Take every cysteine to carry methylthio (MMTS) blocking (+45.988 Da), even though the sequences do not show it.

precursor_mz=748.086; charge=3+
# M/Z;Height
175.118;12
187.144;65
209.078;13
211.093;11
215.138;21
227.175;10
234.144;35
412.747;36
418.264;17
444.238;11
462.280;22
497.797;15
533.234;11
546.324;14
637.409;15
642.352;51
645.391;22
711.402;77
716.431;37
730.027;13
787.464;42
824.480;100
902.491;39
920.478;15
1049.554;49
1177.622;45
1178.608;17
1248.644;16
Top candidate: N[Deamidated]SKLPAVLVAAGAFDAAVQALSK [high, 85%]; alternatively other [very low, 15%]
PTMs: deamidation on N1
Formula: C101H168N26O31
Calculated mass: 2241.2369 Da
Share of listed intensity explained: 69%
Bonds covered: 14 of 22
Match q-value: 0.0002
From protein: Coatomer subunit alpha (COP1, P53622)
Protein positions: 907-929
Species: Saccharomyces cerevisiae
Neutral mass: 2241.236 Da
Residues whose order the peaks leave open: N1-L4, P5-V7, G12-A13, A20-L21, S22-K23
Annotated peaks:
ion	m/z
y2	234.144
y4	418.264
y5	546.324
y6	645.391
y7	716.431
y8	787.464
y9	902.491
y10	1049.554
y12	1177.622
y13	1248.644
b4	444.238
b7	711.402
b8	824.480
b8(2+)	412.747
b9(2+)	462.280
b10(2+)	497.797

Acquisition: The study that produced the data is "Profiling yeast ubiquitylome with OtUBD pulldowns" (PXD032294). Species sampled: Saccharomyces cerevisiae. Recorded for this sample: material: whole cell lysate, affinity pulldown eluate; medium: YPD; time: mid-exponential phase. Proteolysis was carried out with trypsin. Instrument = Q Exactive.